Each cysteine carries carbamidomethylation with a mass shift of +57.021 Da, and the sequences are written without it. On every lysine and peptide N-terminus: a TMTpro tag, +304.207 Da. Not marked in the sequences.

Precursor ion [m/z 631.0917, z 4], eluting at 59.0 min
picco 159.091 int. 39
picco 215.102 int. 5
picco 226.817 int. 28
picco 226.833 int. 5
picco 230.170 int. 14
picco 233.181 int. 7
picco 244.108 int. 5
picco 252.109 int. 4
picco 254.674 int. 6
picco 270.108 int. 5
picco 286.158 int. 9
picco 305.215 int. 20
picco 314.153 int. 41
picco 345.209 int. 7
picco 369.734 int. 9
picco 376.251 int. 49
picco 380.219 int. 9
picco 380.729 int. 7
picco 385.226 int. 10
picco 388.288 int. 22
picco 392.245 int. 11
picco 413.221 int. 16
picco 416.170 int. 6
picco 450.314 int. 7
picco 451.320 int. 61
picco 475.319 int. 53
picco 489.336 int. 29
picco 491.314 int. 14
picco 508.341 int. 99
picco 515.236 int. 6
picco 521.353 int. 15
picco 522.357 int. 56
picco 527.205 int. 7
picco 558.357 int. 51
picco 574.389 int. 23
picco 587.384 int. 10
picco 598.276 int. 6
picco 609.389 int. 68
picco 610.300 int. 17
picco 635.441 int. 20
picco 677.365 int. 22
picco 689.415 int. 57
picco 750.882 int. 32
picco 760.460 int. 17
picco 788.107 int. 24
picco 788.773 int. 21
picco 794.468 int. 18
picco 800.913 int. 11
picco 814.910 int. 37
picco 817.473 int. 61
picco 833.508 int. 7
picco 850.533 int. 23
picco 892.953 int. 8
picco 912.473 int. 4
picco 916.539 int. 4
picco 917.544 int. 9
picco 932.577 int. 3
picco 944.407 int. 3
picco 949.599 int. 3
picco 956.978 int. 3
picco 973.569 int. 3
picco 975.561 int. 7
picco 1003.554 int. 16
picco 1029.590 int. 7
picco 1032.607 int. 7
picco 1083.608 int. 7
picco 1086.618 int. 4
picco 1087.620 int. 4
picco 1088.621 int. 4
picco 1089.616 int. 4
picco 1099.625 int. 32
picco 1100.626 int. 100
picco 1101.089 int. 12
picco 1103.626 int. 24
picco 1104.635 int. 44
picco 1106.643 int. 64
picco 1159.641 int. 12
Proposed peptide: AVVDAGWVGHGM[+15.9949]QVGQTGK [near certain]
Theoretical neutral mass: 2520.3404 Da | Precursor neutral mass: 2520.338 Da | Order taken from the database: A5-G6, V8-G9, H10-G11
Marked peaks:
y1: 451.320
y2: 508.341
y2^2: 254.674
y3: 609.389
y5: 794.468
b1: 376.251
b2: 475.319
b3: 574.389
b4: 689.415
b6: 817.473
b7: 1003.554
b9: 1159.641
b11^2: 677.365
b12^2: 750.882
b13^2: 814.910
b15^2: 892.953
b16^2: 956.978
y2-17: 491.314
y8-64: 1104.635
a7: 975.561
internal VD: 215.102
internal GW: 244.108
internal GHG: 252.109
imm(W): 159.091
whole tag: 305.215

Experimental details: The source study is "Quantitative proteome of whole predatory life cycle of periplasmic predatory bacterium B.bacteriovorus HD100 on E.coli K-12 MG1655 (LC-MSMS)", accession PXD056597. Origin (species): Bdellovibrio bacteriovorus HD100. Experimental condition: strain: HD100 and K-12 MG1655; material: cell pellet; genotype: wild type; medium: Ca/HEPES buffer. The protease used was trypsin. Instrument of acquisition: Orbitrap Fusion Lumos.